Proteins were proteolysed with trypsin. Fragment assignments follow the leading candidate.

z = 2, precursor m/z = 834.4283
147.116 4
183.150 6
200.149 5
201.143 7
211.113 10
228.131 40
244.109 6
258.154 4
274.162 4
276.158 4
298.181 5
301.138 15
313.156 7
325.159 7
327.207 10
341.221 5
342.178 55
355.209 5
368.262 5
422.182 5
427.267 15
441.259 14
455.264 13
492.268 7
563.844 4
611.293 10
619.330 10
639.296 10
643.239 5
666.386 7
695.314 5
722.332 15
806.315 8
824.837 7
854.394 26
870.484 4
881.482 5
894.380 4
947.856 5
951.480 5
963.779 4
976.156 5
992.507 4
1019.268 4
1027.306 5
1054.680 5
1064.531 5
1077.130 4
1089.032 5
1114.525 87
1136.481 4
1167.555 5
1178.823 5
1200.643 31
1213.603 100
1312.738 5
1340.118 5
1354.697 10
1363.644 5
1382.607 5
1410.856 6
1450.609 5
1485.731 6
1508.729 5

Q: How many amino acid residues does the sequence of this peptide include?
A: It has 14 residues.

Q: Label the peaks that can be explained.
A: {"y1": 147.116, "y2": 276.158, "y5": 611.293, "y7": 854.394, "y9": 1114.525, "y10": 1213.603, "b2": 228.131, "b3": 342.178, "b4": 455.264, "y2-H2O": 258.154, "y3-NH3": 422.182, "y6-NH3": 722.332, "b2-NH3": 211.113, "b3-NH3": 325.159, "a4": 427.267, "internal-NLV": 327.207}

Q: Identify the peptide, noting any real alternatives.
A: LNNLVLFDQATYEK (high)

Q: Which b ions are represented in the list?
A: b2, b3 and b4.

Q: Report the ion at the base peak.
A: Assignment for m/z 1213.603: y10, i.e. the last 10 residues (VLFDQATYEK), charge 1+.

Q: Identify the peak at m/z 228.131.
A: The peak at m/z 228.131 is the ion b2, which here means the first 2 residues (LN), charge 1+.

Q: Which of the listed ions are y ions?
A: y1, y2, y5, y7, y9 and y10.